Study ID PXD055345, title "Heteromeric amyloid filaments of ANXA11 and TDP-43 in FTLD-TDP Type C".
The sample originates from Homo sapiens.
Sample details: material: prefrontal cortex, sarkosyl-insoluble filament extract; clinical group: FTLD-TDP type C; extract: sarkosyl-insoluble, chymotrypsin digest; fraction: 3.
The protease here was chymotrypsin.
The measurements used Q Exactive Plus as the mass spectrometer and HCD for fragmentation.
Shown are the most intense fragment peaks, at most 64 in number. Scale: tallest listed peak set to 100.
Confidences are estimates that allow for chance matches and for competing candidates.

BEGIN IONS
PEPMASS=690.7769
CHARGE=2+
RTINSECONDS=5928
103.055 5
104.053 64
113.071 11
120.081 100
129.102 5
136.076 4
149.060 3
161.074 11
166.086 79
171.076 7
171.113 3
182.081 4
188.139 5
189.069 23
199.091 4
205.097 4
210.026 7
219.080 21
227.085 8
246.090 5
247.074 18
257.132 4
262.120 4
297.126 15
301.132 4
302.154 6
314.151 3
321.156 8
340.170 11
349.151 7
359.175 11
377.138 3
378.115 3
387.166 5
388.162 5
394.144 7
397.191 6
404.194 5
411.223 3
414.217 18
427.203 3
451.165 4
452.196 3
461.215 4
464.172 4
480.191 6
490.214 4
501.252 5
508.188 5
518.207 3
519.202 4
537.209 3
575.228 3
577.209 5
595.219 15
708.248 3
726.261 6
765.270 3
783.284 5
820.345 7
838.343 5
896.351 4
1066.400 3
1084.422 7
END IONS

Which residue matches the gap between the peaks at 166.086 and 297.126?
A residue mass of 131.040, that of methionine (M), matches the observed gap of 131.040.

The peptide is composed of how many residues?
13 residues.

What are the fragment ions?
y1 166.086 | y2 297.126 | b2 189.069 | b3 302.154 | b4 359.175 | b5 490.214 | b11 1084.422 | y3-H2O 394.144 | b9-H2O 820.345 | a2 161.074 | internal LG 171.113 | internal GF 205.097 | internal MS 219.080 | internal MD 247.074 | internal GGF 262.120 | internal SGGF 349.151 | internal MDM 378.115 | internal GFMD 451.165 | immonium M 104.053 | immonium F 120.081

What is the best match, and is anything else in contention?
- GMLGMSGGFMDMF | 0.99

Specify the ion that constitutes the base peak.
Peak at m/z 120.081, assigned immonium F: the immonium ion of phenylalanine.

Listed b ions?
b2, b3, b4, b5 and b11.